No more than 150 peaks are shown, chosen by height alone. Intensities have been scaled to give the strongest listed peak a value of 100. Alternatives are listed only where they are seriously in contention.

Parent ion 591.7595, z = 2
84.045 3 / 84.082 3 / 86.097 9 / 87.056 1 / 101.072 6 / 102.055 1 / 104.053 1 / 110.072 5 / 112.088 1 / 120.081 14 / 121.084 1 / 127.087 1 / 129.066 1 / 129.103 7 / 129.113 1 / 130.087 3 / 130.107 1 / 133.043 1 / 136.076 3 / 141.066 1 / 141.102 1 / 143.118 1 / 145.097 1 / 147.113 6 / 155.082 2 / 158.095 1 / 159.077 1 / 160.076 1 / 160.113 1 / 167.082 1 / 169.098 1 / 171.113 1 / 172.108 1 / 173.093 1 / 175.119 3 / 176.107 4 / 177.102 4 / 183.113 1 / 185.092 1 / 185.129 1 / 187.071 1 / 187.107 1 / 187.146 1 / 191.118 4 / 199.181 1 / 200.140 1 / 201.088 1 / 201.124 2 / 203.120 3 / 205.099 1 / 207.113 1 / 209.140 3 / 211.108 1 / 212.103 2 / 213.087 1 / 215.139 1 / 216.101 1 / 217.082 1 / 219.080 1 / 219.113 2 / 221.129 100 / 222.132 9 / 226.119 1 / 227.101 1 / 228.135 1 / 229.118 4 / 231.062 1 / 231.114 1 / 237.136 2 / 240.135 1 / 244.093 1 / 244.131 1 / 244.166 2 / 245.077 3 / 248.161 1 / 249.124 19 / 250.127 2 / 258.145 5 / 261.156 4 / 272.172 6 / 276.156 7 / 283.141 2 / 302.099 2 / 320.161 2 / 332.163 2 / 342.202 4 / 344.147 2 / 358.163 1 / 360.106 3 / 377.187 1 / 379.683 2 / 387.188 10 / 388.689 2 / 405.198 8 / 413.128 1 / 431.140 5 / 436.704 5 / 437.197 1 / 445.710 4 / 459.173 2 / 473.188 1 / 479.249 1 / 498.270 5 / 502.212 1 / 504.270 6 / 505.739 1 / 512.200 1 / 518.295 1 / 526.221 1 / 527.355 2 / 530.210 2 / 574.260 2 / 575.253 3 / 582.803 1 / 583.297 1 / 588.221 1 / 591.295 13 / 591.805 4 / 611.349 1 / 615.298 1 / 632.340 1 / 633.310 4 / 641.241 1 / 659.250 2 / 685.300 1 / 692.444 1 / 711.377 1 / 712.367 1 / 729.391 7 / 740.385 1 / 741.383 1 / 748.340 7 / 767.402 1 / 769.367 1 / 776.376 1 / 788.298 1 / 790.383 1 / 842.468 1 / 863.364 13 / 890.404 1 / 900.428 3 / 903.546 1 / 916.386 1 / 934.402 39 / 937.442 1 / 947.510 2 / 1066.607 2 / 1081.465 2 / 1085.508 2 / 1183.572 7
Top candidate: TFADDEVEEK
Confidence: 0.99
Other contenders: none
Calculated monoisotopic mass: 1181.5088 Da; Species: Sordaria macrospora; Precursor neutral mass: 1181.504 Da; Order not fixed by the main ion series: none
Identified fragments:
- Imm-E-H2O, 84.05
- Imm-K-NH3, 84.08
- Imm-E, 102.06
- Imm-F, 120.08
- Imm-F 13C, 121.08
- y_1-H2O, 129.10
- y_1-NH3, 130.09
- y_1-H2O 13C, 130.11
- y_1, 147.11
- int. AD-CO, 159.08
- int. AD, 187.07
- int. FA-CO, 191.12
- int. EV-CO, 201.12
- int. EV-H2O, 211.11
- int. DE-CO, 217.08
- int. FA, 219.11
- a_2, 221.13
- a_2 13C, 222.13
- int. EV, 229.12
- int. DD, 231.06
- b_2-H2O, 231.11
- int. DE, 245.08
- b_2, 249.12
- b_2 13C, 250.13
- y_2-H2O, 258.15
- y_2, 276.16
- int. ADD, 302.10
- b_3, 320.16
- int. DEV, 344.15
- int. EVE, 358.16
- int. DDE, 360.11
- y_3-H2O, 387.19
- y_3, 405.20
- int. ADDE, 431.14
- int. DDEV, 459.17
- int. DEVE, 473.19
- y_4, 504.27
- y_5-H2O, 615.30
- y_5, 633.31
- y_6, 748.34
- y_7, 863.36
- y_8-H2O, 916.39
- y_8, 934.40
- y_9, 1081.47

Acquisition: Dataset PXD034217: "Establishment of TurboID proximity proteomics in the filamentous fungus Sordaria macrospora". The sample was sourced from Sordaria macrospora. Sample conditions: material: mycelium; medium: Sordaria Westergaard's medium with 50 nM biotin and 40 mg/L arginine; time: 4 days growth; treatment: biotin boost 10 µM, 30 min; extract: biotin affinity purification (Strep-Tactin). For digestion, trypsin was used. What were the spectra measured on? Q Exactive HF. Fragment peaks have been charge-reduced to 1+ wherever their charge could be determined.